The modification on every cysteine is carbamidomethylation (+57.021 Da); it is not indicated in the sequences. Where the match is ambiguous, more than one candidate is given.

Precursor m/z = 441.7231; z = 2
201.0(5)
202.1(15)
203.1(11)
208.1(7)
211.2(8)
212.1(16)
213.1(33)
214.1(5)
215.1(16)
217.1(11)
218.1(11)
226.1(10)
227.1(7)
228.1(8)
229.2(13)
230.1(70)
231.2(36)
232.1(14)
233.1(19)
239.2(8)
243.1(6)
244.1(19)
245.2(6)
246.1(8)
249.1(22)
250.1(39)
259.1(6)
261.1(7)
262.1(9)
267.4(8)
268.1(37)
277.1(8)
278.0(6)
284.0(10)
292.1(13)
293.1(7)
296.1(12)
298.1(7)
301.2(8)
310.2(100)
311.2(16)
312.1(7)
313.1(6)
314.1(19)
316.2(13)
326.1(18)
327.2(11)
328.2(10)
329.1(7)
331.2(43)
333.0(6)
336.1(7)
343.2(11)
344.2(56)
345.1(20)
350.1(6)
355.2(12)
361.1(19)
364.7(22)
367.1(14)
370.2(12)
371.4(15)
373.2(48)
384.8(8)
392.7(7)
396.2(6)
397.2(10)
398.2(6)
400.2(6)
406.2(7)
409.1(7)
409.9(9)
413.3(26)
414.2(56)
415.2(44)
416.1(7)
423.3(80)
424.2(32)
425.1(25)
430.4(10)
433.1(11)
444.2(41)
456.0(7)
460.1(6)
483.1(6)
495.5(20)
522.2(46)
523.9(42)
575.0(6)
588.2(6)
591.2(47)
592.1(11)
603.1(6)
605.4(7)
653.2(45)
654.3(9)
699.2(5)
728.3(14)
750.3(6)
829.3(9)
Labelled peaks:
mz,ion
310.2,y2 +YK
423.3,y3 +L
522.2,y4 +V
653.2,y5 +M
230.1,b2 +DN
361.1,b3 +M
460.1,b4 +V
292.1,y2-H2O
406.2,y3-NH3
212.1,b2-H2O
213.1,b2-NH3
343.2,b3-H2O
344.2,b3-NH3
202.1,a2
333.0,a3
424.2,y3 M+1
654.3,y5 M+1
Shortlist:
#1 DNMVLYK: very likely, 95%
Monoisotopic mass: 881.4317 Da
Mass error: -0.0 ppm
Bonds covered: 4 of 6
Source protein: Protein translocase subunit SecA (secA, P28366)
Residues: 187-193
Neutral mass: 881.432 Da
Order not shown by the fragments: D1-N2, Y6-K7

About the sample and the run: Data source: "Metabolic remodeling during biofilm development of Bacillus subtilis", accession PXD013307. Sample species: Bacillus subtilis subsp. subtilis NCIB 3610 = ATCC 6051 = DSM 10. For digestion, trypsin was used. Fragmentation used: HCD. Fragment masses are of low resolution, good to about 0.5 m/z.